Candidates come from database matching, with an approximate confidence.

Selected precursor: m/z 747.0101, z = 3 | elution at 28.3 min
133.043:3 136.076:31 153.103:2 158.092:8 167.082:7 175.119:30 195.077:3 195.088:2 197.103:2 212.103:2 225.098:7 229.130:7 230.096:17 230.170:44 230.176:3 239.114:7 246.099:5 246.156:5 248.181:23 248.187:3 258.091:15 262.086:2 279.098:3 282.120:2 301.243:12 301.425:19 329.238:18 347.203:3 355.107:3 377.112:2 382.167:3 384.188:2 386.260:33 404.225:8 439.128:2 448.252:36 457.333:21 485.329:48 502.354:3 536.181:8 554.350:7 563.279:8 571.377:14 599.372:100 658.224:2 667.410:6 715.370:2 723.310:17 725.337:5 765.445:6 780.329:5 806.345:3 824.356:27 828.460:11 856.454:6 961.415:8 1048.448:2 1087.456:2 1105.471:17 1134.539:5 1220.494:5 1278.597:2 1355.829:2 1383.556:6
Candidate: [+229.1629]-VGVNPC[+57.0215]YDGSHTC[+57.0215]DTTAR
Estimated confidence: secure
Could also be: none close
Modifications: a TMT 6/10/11-plex tag on the N-terminus, carbamidomethylation on C6 and carbamidomethylation on C13
Molecular formula: C88[13C]4H144N27[15N]O33S2
Calculated mass: 2237.9997 Da
Error: +3.9 ppm
Neutral mass: 2238.008 Da
Cleavage: one end was not made by the enzyme
Order not shown by the fragments: P5-C6
Identified fragments: 599.372 = b4; 485.329 = b3; 230.170 = tag ion; 448.252 = y4; 386.260 = b2; 136.076 = Imm-Y; 175.119 = y1; 824.356 = y7; 457.333 = a3; 329.238 = b1; 723.310 = y6; 230.096 = PC[+57.0215]-28 internal; 1105.471 = y10; 258.091 = PC[+57.0215] internal; 571.377 = a4; 301.243 = a1; 828.460 = a6; 158.092 = y1-17; 536.181 = PC[+57.0215]YD internal; 563.279 = y5; 961.415 = y8; 239.114 = HT internal; 229.130 = y2-17; 225.098 = SH internal; 856.454 = b6; 1383.556 = y12; 1134.539 = b8; 246.156 = y2; 1220.494 = y11; 133.043 = Imm-C(cam); 806.345 = y7-18; 347.203 = y3; 279.098 = YD internal; 1278.597 = b10; 282.120 = GSH internal; 439.128 = C[+57.0215]YD internal; 377.112 = TC[+57.0215]D internal; 1087.456 = y10-18; 262.086 = TC[+57.0215] internal; 197.103 = SH-28 internal; 212.103 = NP internal; 1048.448 = y9

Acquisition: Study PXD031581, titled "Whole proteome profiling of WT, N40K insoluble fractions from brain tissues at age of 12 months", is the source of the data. Sample species: Mus musculus. Recorded for this sample: run type: fraction series; material: hippocampus; time: 12 months of age; extract: RIPA-insoluble fraction (8 M urea, 2% SDS); tmt mix: wild type and N40K transgenic; fraction: 35. The digest was prepared with trypsin. Instrument and fragmentation method: Q Exactive HF, HCD.